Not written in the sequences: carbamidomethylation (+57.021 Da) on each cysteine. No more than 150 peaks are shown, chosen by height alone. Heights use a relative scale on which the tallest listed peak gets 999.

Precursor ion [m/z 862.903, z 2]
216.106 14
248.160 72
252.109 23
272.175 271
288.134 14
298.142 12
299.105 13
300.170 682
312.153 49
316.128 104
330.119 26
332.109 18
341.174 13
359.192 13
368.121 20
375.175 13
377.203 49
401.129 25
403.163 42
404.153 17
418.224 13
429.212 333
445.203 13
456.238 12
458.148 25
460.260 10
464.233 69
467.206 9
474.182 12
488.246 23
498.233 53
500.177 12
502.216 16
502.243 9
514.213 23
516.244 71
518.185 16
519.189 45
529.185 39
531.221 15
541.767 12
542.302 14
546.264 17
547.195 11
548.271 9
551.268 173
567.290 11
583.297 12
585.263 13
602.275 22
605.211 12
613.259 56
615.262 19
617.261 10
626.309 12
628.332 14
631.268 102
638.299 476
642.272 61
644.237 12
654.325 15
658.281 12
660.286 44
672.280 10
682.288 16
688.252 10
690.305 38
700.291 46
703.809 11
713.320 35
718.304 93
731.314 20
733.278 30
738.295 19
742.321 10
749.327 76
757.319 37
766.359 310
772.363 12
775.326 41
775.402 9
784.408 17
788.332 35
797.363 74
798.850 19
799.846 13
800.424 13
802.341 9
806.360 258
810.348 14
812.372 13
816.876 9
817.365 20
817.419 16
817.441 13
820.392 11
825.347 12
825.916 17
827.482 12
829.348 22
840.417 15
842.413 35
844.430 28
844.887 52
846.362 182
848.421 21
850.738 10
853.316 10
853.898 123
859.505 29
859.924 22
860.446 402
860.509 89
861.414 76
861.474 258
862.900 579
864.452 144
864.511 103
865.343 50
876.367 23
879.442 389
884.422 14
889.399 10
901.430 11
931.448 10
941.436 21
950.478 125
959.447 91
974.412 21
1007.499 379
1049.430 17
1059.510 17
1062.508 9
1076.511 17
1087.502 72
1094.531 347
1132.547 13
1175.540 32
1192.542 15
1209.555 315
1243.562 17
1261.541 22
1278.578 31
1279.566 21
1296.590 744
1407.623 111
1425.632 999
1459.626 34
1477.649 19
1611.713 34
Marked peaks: y2 +TK at 248.160; y3 +E at 377.203; y4 +S at 464.233; y5 +S at 551.268; y6 +S at 638.299; y7 +Q at 766.359; y8 +L at 879.442; y9 +A at 950.478; y10 +G at 1007.499; y11 +S at 1094.531; y12 +D at 1209.555; y13 +S at 1296.590; y14 +E at 1425.632; y14++ at 713.320; y15 +W at 1611.713; y15++ at 806.360; b2 +IW at 300.170; b3 +E at 429.212; b4 +S at 516.244; b5 +D at 631.268; b6 +S at 718.304; b7 +G at 775.326; b8 +A at 846.362; b9 +L at 959.447; b10 +Q at 1087.502; b14 at 1477.649; y3-H2O at 359.192; y7-NH3 at 749.327; y11-H2O at 1076.511; y12-NH3 at 1192.542; y13-H2O at 1278.578; y13-NH3 at 1279.566; y14-H2O at 1407.623; b4-H2O at 498.233; b5-H2O at 613.259; b6-H2O at 700.291; b7-H2O at 757.319; b9-H2O at 941.436; b12-H2O at 1243.562; b14-H2O at 1459.626; a2 at 272.175; a6 at 690.305; a9 at 931.448; a10 at 1059.510; precursor-H2O++ at 853.898; precursor++ at 862.900; internal-WE-CO at 288.134; internal-WE at 316.128; internal-ESD at 332.109; internal-WES at 403.163; internal-WESD at 518.185
Peptide candidates:
  IWESDSGALQSSSETK - 99%
Elemental formula: C72H113N19O30
Explained intensity: 74%
Backbone bonds with an ion: 14 of 15
Precursor neutral mass: 1723.791 Da

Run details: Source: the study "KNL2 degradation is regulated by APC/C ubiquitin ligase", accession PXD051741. Organism of origin: Arabidopsis thaliana. Experimental condition: extract: IgG bead affinity purification, in-gel tryptic digest. Cleavage enzyme: trypsin. These spectra were measured on maXis.